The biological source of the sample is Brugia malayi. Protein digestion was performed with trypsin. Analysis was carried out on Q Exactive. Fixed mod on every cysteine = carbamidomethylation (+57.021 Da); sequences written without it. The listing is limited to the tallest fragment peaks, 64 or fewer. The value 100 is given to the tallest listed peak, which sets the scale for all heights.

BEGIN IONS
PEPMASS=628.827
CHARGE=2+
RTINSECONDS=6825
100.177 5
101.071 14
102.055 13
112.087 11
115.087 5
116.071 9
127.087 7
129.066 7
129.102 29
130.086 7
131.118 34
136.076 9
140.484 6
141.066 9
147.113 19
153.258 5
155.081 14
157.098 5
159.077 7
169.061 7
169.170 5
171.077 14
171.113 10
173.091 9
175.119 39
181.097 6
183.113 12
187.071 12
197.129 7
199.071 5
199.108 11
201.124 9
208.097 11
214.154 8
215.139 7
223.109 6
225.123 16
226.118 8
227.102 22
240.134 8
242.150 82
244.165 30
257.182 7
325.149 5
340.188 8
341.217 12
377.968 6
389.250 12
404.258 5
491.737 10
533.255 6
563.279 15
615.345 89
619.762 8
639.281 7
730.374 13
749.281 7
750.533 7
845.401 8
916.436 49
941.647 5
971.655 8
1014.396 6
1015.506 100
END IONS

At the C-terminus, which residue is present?
R (arginine).

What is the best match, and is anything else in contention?
IQVADDPELTR, 0.99

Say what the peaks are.
y1 (175.119) | y3 (389.250) | y5 (615.345) | y6 (730.374) | y7 (845.401) | y8 (916.436) | y9 (1015.506) | b2 (242.150) | b3 (341.217) | y10-H2O²⁺ (563.279) | b2-NH3 (225.123) | a2 (214.154) | AD-CO internal (159.077) | VA internal (171.113) | AD internal (187.071) | LT-H2O internal (197.129) | PE-CO internal (199.108) | LT internal (215.139) | PE internal (227.102) | PEL internal (340.188) | immonium Q (101.071) | immonium E (102.055) | immonium R-NH3 (112.087)

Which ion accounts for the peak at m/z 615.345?
For m/z 615.345, the assignment is y5: the last 5 residues (PELTR), charge 1+.